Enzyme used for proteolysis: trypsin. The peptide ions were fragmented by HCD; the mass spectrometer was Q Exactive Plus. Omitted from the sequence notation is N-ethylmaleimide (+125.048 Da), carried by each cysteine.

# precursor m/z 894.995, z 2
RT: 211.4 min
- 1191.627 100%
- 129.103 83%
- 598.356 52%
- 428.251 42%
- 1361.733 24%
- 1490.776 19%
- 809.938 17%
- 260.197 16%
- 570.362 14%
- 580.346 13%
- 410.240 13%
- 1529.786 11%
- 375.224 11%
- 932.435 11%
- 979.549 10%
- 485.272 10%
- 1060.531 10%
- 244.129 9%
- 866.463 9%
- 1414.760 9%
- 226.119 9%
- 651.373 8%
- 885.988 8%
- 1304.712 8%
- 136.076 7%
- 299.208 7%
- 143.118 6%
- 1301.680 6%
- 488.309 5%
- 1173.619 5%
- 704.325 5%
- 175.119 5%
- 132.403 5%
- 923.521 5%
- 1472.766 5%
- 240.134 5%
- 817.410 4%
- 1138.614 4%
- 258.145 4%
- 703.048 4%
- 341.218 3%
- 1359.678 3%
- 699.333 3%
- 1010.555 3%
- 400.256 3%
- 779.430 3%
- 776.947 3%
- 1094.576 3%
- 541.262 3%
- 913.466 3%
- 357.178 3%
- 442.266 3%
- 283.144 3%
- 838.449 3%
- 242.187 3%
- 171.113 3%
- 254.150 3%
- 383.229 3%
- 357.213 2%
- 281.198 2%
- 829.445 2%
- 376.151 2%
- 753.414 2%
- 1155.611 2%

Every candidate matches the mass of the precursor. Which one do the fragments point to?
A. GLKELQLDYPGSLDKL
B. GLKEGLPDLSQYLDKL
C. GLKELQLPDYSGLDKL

GLKEGLPDLSQYLDKL, choice B. Compare the matched b and y ions: 14 for A, 25 for B and 14 for C.

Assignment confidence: 99%
Matched peaks: imm Y (136.08); a2 (143.12); b2 (171.11); int KE-H2O (240.13); y2-H2O (242.19); int DK (244.13); int KE (258.15); y2 (260.20); b3-H2O (281.20); b3 (299.21); y3-H2O (357.21); y3 (375.22); a4 (400.26); b4-H2O (410.24); b4 (428.25); b5 (485.27); y4 (488.31); int PDLSQ (541.26); a6 (570.36); b6-H2O (580.35); b6 (598.36); y5 (651.37); int PDLSQY (704.33); y6 (779.43); y14^2+ (809.94); b15^2+ (829.45); y7 (866.46); prec-H2O^2+ (885.99); b9 (923.52); y8 (979.55); b10 (1010.56); y9 (1094.58); b11 (1138.61); y10-H2O (1173.62); y10 (1191.63); b12 (1301.68); y11 (1304.71); y12 (1361.73); b13 (1414.76); y13-H2O (1472.77); y13 (1490.78); b14 (1529.79)